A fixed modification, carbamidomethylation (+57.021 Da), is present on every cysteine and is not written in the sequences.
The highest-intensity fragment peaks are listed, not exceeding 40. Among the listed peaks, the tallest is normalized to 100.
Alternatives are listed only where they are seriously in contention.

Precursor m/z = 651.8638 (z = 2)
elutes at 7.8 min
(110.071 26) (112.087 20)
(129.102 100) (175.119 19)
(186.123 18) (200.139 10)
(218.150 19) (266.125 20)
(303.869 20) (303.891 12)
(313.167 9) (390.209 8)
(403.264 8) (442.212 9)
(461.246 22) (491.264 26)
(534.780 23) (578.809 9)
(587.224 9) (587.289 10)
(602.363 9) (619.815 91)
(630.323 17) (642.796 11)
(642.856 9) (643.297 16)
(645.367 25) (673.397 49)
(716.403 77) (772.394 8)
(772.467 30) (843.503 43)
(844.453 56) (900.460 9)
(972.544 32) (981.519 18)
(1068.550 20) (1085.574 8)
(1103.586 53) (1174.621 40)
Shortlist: {"KAMEAVAAQGKAK": "firm, 99%"}
Modifications: none
Elemental formula: C55H99N17O17S
Error: +0.4 ppm
Matched intensity: 52%
Measured neutral mass: 1301.713 Da
Interpreted peaks:
(110.071 26)(?) (112.087 20)(?)
(129.102 100)(y(1)-18) (175.119 19)(?)
(186.123 18)(internal GK) (200.139 10)(b(2))
(218.150 19)(y(2)) (266.125 20)(?)
(303.869 20)(?) (303.891 12)(?)
(313.167 9)(b(3)-18) (390.209 8)(?)
(403.264 8)(y(4)) (442.212 9)(b(4)-18)
(461.246 22)(?) (491.264 26)(?)
(534.780 23)(b(11)-17^2+) (578.809 9)(b(12)^2+)
(587.224 9)(?) (587.289 10)(?)
(602.363 9)(y(6)) (619.815 91)(?)
(630.323 17)(b(6)) (642.796 11)(?)
(642.856 9)(precursor-18^2+) (643.297 16)(?)
(645.367 25)(?) (673.397 49)(y(7))
(716.403 77)(?) (772.394 8)(b(8))
(772.467 30)(y(8)) (843.503 43)(y(9))
(844.453 56)(?) (900.460 9)(b(9))
(972.544 32)(y(10)) (981.519 18)(?)
(1068.550 20)(b(11)-17) (1085.574 8)(b(11))
(1103.586 53)(y(11)) (1174.621 40)(y(12))

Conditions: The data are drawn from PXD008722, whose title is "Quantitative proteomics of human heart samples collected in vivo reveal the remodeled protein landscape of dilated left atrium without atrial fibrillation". The biological material was derived from Homo sapiens. Conditions of this sample: material: right atrium biopsy; clinical group: mitral valve regurgitation; fraction: 1. Peptides were produced with trypsin as the protease. Spectra were acquired by HCD fragmentation; the instrument was Q Exactive.